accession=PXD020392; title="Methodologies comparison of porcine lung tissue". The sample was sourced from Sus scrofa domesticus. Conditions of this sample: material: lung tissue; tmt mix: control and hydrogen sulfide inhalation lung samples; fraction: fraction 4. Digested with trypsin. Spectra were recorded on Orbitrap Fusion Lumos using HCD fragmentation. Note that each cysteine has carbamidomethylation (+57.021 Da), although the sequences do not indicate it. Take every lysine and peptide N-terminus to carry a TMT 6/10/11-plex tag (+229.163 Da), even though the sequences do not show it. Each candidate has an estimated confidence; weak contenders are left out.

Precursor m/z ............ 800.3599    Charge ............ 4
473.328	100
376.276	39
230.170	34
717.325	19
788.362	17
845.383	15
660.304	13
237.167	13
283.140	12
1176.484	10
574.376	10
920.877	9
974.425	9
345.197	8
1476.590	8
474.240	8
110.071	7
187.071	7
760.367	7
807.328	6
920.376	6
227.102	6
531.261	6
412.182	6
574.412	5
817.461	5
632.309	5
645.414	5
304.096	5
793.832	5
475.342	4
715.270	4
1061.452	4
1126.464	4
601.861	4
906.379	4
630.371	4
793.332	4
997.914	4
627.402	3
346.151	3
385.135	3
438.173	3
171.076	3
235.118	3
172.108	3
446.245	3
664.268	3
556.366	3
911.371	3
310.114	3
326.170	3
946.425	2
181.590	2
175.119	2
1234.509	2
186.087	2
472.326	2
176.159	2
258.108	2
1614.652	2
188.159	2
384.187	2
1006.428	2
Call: DEGEGAGESDGAGDHPEPGQEMGDATPK 99%
Formula: C124[13C]8H202N34[15N]2O54S
Precursor error: +0.3 ppm
Explained intensity: 84%
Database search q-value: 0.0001
Residues the ladder does not order: G11-D14, P16-E17, P18-M22, G23-D24
Identified fragments: 376.276 y(1), 473.328 y(2), 237.167 y(2) 2+, 574.376 y(3), 645.414 y(4), 817.461 y(6), 345.197 b(1), 474.240 b(2), 531.261 b(3), 660.304 b(4), 717.325 b(5), 788.362 b(6), 845.383 b(7), 974.425 b(8), 1061.452 b(9), 1176.484 b(10), 1476.590 b(14), 807.328 b(15) 2+, 920.376 b(17) 2+, 556.366 y(3)-H2O, 627.402 y(4)-H2O, 911.371 b(17)-H2O 2+, 446.245 a(2), 632.309 a(4), 760.367 a(6), 946.425 a(8), 186.087 int(GQ), 187.071 int(EG), 227.102 int(PE), 235.118 int(HP), 258.108 int(QE), 283.140 int(PGQ), 304.096 int(MGD), 310.114 int(GDH), 412.182 int(EPGQ), 110.071 imm(H), 230.170 whole tag, 920.877 b(17) 2+ isotope